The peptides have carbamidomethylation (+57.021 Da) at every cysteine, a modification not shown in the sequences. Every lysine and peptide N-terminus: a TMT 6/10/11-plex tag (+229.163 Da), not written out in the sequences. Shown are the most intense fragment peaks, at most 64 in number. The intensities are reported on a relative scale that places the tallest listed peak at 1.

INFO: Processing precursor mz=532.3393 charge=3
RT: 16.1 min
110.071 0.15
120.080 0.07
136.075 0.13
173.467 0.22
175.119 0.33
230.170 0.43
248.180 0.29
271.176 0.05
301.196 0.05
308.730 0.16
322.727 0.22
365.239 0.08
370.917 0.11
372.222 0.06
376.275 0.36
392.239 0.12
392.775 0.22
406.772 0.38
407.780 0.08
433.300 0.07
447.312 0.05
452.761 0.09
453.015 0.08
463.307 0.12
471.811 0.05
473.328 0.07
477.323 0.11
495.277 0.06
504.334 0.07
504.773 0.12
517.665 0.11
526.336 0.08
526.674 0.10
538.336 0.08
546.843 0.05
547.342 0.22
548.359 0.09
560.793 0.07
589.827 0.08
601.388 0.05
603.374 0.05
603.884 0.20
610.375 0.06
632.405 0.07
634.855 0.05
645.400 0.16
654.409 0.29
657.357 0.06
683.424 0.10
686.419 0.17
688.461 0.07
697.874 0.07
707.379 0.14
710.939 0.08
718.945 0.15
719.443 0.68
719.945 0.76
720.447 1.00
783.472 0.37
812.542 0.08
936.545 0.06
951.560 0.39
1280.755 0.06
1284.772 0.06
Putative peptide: GKPAPPSLTIR (very strong, 99%)
Mods: only the fixed ones; Precursor mass error: -0.7 ppm; Matched intensity: 36%; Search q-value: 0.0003; Protein: PLD phosphodiesterase domain-containing protein (CTHT_0050740, G0SD42); Protein positions: 117-127; Measured neutral mass: 1593.996 Da; Order taken from the database: G1-K2, P3-A4, P6-S7
What each peak is: 175.12 is y1; 230.17 is tag ion; 271.18 is y2-NH3; 322.73 is b2++; 372.22 is y3-NH3; 392.24 is y7++; 406.77 is b4++; 526.34 is precursor-H2O+++; 526.67 is precursor-H2O+++ 13C; 538.34 is b7-H2O++; 547.34 is b7++; 603.88 is b8++; 645.40 is b9-H2O++; 654.41 is b9++; 686.42 is y6; 783.47 is y7; 812.54 is b4; 951.56 is y9

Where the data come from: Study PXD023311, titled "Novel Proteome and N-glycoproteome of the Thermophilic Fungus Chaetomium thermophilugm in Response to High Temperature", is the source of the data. The sample derives from Thermochaetoides thermophila. Sample details: strain: CGMCC 3.17990; material: mycelium; medium: CCM medium; time: 3 days growth; temperature: 30, 50 and 55 °C mixed in one TMT set; fraction: 18. The protein sample was treated with trypsin for digestion. Instrument: Q Exactive Plus, HCD.